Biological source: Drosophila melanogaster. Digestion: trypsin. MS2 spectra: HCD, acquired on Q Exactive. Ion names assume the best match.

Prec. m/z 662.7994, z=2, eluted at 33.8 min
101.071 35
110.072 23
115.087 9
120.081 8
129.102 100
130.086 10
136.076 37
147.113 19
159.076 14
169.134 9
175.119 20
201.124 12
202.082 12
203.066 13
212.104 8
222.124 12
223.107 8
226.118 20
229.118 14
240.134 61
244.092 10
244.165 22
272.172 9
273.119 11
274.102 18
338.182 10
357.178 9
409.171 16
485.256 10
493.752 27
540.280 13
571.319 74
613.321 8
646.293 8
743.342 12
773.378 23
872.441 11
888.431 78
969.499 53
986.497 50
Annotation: 175.119: y1 +R, 338.182: y2 +Y, 888.431: y7, 203.066: b2 +SN[Deamidated], 274.102: b3 +A, 646.293: y5-NH3, 101.071: immonium Q, 136.076: immonium Y
Peptide candidates:
1. SN[Deamidated]AYPQPNNYR	near certain, 99%
Calculated monoisotopic mass: 1323.5844 Da
Error: -0.1 ppm
Matched intensity: 24%
Backbone bonds with an ion: 5 of 10
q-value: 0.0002
Observed mass: 1323.584 Da